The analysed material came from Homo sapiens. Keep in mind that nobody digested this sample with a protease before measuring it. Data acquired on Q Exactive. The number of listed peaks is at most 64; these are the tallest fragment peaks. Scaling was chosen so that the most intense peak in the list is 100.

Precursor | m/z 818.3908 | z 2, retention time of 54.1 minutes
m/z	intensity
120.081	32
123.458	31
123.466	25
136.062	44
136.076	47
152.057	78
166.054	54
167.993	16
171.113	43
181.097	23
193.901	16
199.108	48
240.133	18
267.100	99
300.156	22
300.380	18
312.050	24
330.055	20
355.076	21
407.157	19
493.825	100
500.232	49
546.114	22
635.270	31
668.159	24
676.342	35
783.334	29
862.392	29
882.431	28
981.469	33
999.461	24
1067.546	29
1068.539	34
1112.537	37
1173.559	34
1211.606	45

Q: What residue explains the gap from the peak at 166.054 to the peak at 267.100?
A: The difference is 101.046, which corresponds to threonine (T), residue mass 101.048.

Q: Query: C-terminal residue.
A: It is methionine (M).

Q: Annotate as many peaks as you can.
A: 136.08 [imm(Y)], 166.05 [y(1)], 171.11 [a(2)], 181.10 [b(2)-H2O], 199.11 [b(2)], 267.10 [y(2)], 300.16 [b(3)], 407.16 [y(4)-H2O], 500.23 [b(9) 2+], 635.27 [b(6)], 676.34 [b(13)-H2O 2+], 862.39 [b(8)], 999.46 [b(9)], 1112.54 [b(10)], 1173.56 [y(11)], 1211.61 [b(11)]

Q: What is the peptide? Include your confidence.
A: TPTYGDLNHLVSATM[+15.9949] (almost certain)

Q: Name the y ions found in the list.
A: y1, y2 and y11.

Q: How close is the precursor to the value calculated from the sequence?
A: m/z (calc) = 818.3878; error = +3.7 ppm.

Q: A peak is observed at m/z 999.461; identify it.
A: The peak at m/z 999.461 is assigned to b(9), which represents the first 9 residues (TPTYGDLNH), charge 1+.